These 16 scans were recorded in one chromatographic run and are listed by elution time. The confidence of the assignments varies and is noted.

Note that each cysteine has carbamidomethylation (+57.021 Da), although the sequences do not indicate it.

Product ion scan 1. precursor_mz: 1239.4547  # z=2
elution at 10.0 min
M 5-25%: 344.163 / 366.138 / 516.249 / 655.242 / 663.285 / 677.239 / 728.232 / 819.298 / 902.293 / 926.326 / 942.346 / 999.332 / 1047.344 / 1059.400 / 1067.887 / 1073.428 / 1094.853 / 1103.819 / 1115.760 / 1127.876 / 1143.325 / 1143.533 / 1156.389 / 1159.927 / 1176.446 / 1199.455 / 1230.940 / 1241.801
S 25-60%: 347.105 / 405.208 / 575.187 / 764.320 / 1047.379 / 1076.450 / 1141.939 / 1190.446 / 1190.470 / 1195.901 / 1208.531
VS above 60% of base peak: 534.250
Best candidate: TQDSDENEQEQQS[+79.9663]DTEEGSNK
Match confidence: very likely
Formula: C90H141N28O52P; Monoisotopic mass: 2476.8987 Da; Matched intensity: 33%; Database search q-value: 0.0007
Peak identities:
y4: 405.208
y5-H2O: 516.249
y5: 534.250
y6: 663.285
b8-NH3: 902.293
b9: 1047.379
y10-H3PO4: 1076.450
prec-H3PO4++: 1190.470
prec-NH3++: 1230.940

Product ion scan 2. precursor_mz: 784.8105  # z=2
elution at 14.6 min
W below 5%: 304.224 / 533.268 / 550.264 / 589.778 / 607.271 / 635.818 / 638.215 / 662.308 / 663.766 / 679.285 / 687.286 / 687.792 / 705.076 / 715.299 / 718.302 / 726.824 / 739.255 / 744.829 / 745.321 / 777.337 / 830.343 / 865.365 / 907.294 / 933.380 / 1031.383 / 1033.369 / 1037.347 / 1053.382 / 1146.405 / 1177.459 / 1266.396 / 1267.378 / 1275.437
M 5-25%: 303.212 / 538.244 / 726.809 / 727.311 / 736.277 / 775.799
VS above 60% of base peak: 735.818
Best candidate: PPVEDS[+79.9663]SDEDDKR
Match confidence: toss-up
Lower-ranked matches: PPVEDSS[+79.9663]DEDDKR, toss-up
Peak identities (top candidate):
y2: 303.212
y4: 533.268
b5: 538.244
b6-H3PO4: 607.271
y10++: 638.215
y5: 662.308
y12-H3PO4++: 687.286
prec-H3PO4++: 735.818
y12++: 736.277
prec-H2O++: 775.799
y6: 777.337
b8: 907.294
y8-H3PO4: 933.380
y8: 1031.383
b10-H3PO4: 1053.382
y9: 1146.405
y10-H3PO4: 1177.459
b11: 1266.396
y10: 1275.437

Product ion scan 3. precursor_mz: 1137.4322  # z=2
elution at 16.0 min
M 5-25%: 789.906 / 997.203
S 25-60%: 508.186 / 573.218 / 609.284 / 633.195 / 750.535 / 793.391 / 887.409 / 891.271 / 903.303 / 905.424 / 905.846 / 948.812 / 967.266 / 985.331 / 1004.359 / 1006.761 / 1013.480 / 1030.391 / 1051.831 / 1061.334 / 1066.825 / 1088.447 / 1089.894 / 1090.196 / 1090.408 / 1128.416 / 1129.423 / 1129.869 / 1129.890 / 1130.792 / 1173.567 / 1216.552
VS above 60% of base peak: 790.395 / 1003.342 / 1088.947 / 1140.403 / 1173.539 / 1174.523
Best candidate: S[+79.9663]ETEGSGEDEPGNDPSETTQK
Match confidence: long shot
Lower-ranked matches: SETEGS[+79.9663]GEDEPGNDPSETTQK, long shot; SET[+79.9663]EGSGEDEPGNDPSETTQK, long shot
Peak identities (top candidate):
b6-H3PO4: 573.218
y7: 790.395
y8-H2O: 887.409
y8: 905.424
b10-H3PO4: 1003.342
prec-H3PO4++: 1088.447
prec-H3PO4++ isotope: 1088.947
prec-H2O++: 1128.416
y11: 1173.539

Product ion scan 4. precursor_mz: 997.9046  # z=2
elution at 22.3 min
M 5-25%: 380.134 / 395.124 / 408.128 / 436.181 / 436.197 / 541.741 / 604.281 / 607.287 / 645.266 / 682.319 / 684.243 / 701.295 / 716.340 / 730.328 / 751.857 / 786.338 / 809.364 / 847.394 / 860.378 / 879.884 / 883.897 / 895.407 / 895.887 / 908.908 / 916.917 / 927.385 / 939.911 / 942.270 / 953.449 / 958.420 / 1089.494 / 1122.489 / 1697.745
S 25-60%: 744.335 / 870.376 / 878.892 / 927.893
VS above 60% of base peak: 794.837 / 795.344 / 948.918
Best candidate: AS[+79.9663]PAPGSGHPEGPGAHLDM[+15.9949]N
Match confidence: very likely
Formula: C79H120N25O32PS; Monoisotopic mass: 1993.7990 Da; Matched intensity: 55%; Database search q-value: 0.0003
Peak identities:
y3: 395.124
b8-H3PO4: 607.287
y5: 645.266
b9-H3PO4: 744.335
b17-H3PO4++: 751.857
y16-NH3++: 786.338
y16++: 794.837
y16++ isotope: 795.344
b18-H3PO4++: 809.364
y8: 870.376
y18++: 878.892
y9: 927.385
prec-H3PO4++: 948.918
y11-CH4SO: 1089.494

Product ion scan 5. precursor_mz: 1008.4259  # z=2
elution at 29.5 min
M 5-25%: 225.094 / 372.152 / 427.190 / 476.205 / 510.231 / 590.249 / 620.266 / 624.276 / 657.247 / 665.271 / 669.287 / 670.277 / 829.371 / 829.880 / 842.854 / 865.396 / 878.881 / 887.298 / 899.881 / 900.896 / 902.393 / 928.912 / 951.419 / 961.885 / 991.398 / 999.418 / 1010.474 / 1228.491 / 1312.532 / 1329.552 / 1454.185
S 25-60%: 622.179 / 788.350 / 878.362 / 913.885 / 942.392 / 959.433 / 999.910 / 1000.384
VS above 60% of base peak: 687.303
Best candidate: SHTS[+79.9663]EGAHLDITPNSGAAGN
Match confidence: toss-up
Lower-ranked matches: SHT[+79.9663]SEGAHLDITPNSGAAGN, toss-up
Peak identities (top candidate):
b2: 225.094
y5-NH3: 372.152
int(PNSGA): 427.190
y6: 476.205
y7: 590.249
b5: 622.179
b12++: 665.271
y8-H2O: 669.287
y8-NH3: 670.277
y8: 687.303
y9: 788.350
b17-H3PO4++: 829.371
b17-H3PO4++ isotope: 829.880
b16++: 842.854
b17++: 878.362
b8: 887.298
b9-H3PO4: 902.393
b18++: 913.885
b19++: 942.392
prec-H3PO4++: 959.433
prec-H2O++: 999.418
prec-NH3++: 999.910
b9: 1000.384
b11: 1228.491
b12: 1329.552

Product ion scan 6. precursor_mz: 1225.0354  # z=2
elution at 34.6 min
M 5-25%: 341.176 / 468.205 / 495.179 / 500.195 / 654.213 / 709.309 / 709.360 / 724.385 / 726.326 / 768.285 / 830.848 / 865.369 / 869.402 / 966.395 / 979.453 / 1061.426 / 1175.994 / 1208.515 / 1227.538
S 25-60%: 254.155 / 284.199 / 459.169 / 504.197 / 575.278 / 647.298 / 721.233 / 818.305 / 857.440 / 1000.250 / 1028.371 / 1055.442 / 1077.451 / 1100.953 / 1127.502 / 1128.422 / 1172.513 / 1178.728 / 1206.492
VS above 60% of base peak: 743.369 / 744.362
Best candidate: RPS[+79.9663]QDQVGEEGSQDLPAVTNQN
Match confidence: toss-up
Peak identities:
y5: 575.278
y7: 743.369
b9-H3PO4: 979.453
b9: 1077.451
b10: 1206.492

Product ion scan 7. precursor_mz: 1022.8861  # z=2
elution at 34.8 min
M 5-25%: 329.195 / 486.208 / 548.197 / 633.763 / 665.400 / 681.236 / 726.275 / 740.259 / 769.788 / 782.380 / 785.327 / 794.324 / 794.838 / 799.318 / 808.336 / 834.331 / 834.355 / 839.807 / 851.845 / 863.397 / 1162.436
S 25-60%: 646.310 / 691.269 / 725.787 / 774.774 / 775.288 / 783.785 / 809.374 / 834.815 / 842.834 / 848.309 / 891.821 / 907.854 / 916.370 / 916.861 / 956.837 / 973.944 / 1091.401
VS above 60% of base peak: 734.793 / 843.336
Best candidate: LSSSDRYS[+79.9663]DASDDSFSEP
Match confidence: toss-up
Lower-ranked matches: LS[+79.9663]SSDRYSDASDDSFSEP, long shot; LSS[+79.9663]SDRYSDASDDSFSEP, long shot; LSSS[+79.9663]DRYSDASDDSFSEP, long shot
Peak identities (top candidate):
b12-H3PO4++: 633.763
b6: 646.310
b13-H3PO4++: 691.269
b14-H3PO4++: 734.793
b13++: 740.259
b14-H2O++: 774.774
b14++: 783.785
b15-H3PO4++: 808.336
b7: 809.374
b15-H2O++: 848.309
b16-H3PO4++: 851.845
b16-H2O++: 891.821
b17-H3PO4++: 916.370
b17-NH3++: 956.837
b9: 1091.401
b10: 1162.436

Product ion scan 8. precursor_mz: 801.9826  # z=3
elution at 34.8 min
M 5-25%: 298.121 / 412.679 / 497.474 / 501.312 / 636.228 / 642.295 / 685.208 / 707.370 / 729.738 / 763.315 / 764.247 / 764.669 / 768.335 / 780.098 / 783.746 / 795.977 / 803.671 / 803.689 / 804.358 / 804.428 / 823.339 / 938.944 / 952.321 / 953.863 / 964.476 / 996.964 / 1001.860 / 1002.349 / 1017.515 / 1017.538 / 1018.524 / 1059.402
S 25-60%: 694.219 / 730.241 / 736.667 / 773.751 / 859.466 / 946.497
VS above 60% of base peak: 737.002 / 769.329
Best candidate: RRDS[+79.9663]LDS[+79.9663]S[+79.9663]TEASGSDVVLGGR
Match confidence: toss-up
Lower-ranked matches: RRDS[+79.9663]LDSS[+79.9663]T[+79.9663]EASGSDVVLGGR, long shot; RRDS[+79.9663]LDS[+79.9663]ST[+79.9663]EASGSDVVLGGR, long shot
Peak identities (top candidate):
b4++: 298.121
y5: 501.312
b10-H2O++: 685.208
b10++: 694.219
b11++: 729.738
b11++ isotope: 730.241
b12-H2O++: 764.247
prec-H3PO4+++: 769.329
prec-H2O+++: 795.977
b6: 823.339
y9: 859.466
y10: 946.497
b16++: 952.321
b17++: 1001.860
y11: 1017.538

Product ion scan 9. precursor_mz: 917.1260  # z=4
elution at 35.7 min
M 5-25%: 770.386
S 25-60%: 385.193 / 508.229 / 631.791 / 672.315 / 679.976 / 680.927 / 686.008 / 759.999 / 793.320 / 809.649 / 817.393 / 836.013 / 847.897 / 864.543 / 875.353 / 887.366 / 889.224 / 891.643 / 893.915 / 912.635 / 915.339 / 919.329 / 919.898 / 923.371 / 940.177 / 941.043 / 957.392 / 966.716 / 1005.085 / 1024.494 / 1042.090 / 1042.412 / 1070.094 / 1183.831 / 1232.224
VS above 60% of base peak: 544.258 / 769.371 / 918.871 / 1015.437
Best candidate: GS[+79.9663]GEKPVSAPGDDTESLHSQGEEEFDMPQPPHGH
Match confidence: long shot
Lower-ranked matches: GSGEKPVS[+79.9663]APGDDTESLHSQGEEEFDMPQPPHGH, long shot
Peak identities (top candidate):
y7++: 385.193
y9++: 508.229
y5: 544.258
y6: 672.315
y7: 769.371
b9-H2O: 875.353
prec-H2O++++: 912.635
b19-H2O++: 957.392
y9: 1015.437

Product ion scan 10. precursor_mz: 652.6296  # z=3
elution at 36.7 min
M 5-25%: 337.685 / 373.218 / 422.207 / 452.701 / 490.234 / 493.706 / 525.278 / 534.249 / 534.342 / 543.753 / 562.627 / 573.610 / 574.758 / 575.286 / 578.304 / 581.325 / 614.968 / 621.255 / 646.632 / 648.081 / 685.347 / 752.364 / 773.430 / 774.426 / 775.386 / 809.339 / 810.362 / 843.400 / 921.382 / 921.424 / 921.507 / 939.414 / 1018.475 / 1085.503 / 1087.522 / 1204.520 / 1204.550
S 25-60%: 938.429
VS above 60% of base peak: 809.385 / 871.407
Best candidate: KGPPQS[+79.9663]PVFEGVYNNSR
Match confidence: very likely
Formula: C83H127N24O29P; Monoisotopic mass: 1954.8938 Da; Matched intensity: 55%; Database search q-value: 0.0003
Peak identities:
b7-H3PO4++: 337.685
y4: 490.234
b10-H3PO4++: 525.278
y9-H2O++: 534.249
prec-H2O+++: 646.632
y6: 752.364
b8-H3PO4: 773.430
y7: 809.385
b8: 871.407
y8: 938.429
b9: 1018.475
y9: 1085.503
b11: 1204.550

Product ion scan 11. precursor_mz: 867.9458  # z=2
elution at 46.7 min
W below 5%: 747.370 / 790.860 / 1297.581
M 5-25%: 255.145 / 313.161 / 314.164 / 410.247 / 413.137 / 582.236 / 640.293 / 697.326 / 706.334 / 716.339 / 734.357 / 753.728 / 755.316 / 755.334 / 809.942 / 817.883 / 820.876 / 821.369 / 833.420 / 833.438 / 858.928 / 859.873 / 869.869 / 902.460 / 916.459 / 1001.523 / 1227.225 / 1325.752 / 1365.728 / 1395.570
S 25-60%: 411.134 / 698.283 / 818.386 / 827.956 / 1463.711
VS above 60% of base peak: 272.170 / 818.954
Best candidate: SRS[+79.9663]PLLVTVVESDPR
Match confidence: toss-up
Lower-ranked matches: S[+79.9663]RSPLLVTVVESDPR, long shot
Peak identities (top candidate):
y2-NH3: 255.145
y2: 272.170
b3-H3PO4: 313.161
b3: 411.134
b6-H2O: 716.339
b6: 734.357
prec-H3PO4++: 818.954
b7: 833.420
prec-H2O++: 858.928
y8: 902.460
b8-H2O: 916.459
y9: 1001.523
b13-H3PO4: 1365.728
b13: 1463.711

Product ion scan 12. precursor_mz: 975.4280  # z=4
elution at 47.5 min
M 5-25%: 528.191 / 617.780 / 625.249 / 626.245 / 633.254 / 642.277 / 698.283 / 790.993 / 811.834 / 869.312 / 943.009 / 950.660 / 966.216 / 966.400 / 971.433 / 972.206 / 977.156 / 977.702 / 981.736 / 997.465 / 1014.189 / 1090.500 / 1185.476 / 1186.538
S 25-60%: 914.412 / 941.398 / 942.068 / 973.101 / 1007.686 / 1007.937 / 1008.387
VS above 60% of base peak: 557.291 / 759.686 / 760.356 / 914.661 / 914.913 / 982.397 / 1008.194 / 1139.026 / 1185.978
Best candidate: EDPPGEEDLPGEEDLPGEEDLPEVKPKSEEEGS[+79.9663]LK
Match confidence: toss-up
Lower-ranked matches: EDPPGEEDLPGEEDLPGEEDLPEVKPKS[+79.9663]EEEGSLK, long shot
Peak identities (top candidate):
int(PGEED): 528.191
b6: 625.249
y20+++: 759.686
b8: 869.312
y33++++: 914.412
y33++++ isotope: 914.661
y33++++ 2nd isotope: 914.913
y26+++: 973.101
b9: 982.397
y17++: 997.465
y19++: 1090.500
y20++: 1139.026
y32+++: 1186.538

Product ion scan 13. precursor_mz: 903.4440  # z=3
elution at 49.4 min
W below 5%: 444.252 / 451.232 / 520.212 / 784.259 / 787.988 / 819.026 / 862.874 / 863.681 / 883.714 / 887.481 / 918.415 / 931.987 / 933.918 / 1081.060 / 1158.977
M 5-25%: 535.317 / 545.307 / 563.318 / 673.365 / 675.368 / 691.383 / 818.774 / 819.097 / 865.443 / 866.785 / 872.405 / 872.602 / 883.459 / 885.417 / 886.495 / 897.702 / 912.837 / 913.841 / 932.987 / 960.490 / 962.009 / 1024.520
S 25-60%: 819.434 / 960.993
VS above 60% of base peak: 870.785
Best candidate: SS[+79.9663]PPVLQGPAPAGFSQHPGLLVPHTH
Match confidence: long shot
Lower-ranked matches: S[+79.9663]SPPVLQGPAPAGFSQHPGLLVPHTH, long shot
Peak identities (top candidate):
int(PPVLQ): 535.317
y10-H2O++: 545.307
b6-H3PO4: 563.318
b7-H3PO4: 691.383
prec-H3PO4+++: 870.785
y17++: 883.459
b18++: 918.415
y18++: 931.987
y19++: 960.490
y19++ isotope: 960.993
y20++: 1024.520
y21++: 1081.060

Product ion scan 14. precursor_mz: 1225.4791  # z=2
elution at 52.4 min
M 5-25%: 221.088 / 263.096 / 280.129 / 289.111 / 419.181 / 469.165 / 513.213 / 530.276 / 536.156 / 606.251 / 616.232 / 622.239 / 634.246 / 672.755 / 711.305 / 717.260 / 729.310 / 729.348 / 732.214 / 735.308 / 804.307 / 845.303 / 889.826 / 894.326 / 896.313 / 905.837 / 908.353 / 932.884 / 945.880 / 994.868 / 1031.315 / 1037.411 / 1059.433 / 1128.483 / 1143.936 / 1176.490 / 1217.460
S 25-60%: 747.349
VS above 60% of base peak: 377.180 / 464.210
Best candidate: GEGSSS[+79.9663]FLSETCHEDPSVSPNF
Match confidence: long shot
Lower-ranked matches: GEGSS[+79.9663]SFLSETCHEDPSVSPNF, long shot; GEGS[+79.9663]SSFLSETCHEDPSVSPNF, long shot
Peak identities (top candidate):
y2-NH3: 263.096
y2: 280.129
y3: 377.180
y4: 464.210
b7-H3PO4: 634.246
y7-H2O: 729.348
b7: 732.214
y7: 747.349
b8: 845.303
b19++: 1037.411
y10: 1128.483
prec-H3PO4++: 1176.490

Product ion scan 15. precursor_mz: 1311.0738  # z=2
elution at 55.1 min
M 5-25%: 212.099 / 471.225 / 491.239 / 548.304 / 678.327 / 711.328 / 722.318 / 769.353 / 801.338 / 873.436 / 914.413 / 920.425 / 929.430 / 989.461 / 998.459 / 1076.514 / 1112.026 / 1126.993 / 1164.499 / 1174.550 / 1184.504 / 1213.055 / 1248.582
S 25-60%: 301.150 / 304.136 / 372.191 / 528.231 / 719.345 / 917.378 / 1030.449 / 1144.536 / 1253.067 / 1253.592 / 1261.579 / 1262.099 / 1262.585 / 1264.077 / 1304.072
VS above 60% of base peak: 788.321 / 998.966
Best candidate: ASAAASS[+79.9663]PAGGGAEALELLEHCGVCR
Match confidence: likely
Lower-ranked matches: ASAAAS[+79.9663]SPAGGGAEALELLEHCGVCR, long shot
Peak identities (top candidate):
b4: 301.150
b5: 372.191
y4: 491.239
b7-H3PO4: 528.231
y6: 788.321
y17++: 914.413
y7: 917.378
y19-H2O++: 989.461
y19++: 998.459
y8: 1030.449
y21-H3PO4++: 1076.514
y22-H3PO4++: 1112.026
prec-H3PO4++: 1262.099

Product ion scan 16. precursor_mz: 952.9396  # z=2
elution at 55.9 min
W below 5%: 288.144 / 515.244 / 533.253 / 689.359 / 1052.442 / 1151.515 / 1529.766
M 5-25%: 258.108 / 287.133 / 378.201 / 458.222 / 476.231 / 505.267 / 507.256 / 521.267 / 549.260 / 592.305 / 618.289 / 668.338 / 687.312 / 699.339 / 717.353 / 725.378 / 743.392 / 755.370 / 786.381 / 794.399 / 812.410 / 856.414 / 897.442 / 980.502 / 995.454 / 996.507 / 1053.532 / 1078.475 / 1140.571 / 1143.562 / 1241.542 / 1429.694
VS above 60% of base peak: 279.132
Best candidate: TSSISGPLS[+79.9663]PAYTGQVPY
Match confidence: very likely
Formula: C82H126N19O31P; Monoisotopic mass: 1903.8605 Da; Matched intensity: 59%; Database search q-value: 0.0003
Peak identities:
b3-H2O: 258.108
y2: 279.132
int(TGQ): 287.133
y3: 378.201
b5-H2O: 458.222
b5: 476.231
b6-H2O: 515.244
b6: 533.253
int(PAYTGQ): 618.289
b8-H2O: 725.378
b8: 743.392
b9-H3PO4: 812.410
b11-H3PO4: 980.502
b11: 1078.475
b12-H3PO4: 1143.562
b12: 1241.542
b15-H3PO4: 1429.694

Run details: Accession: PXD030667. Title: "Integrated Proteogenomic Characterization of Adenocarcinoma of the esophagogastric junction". The material is from Homo sapiens. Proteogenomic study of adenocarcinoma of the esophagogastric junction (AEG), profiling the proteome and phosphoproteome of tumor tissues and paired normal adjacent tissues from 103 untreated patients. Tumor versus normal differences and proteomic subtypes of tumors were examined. Digestion was done with trypsin. Which instrument? autoflex.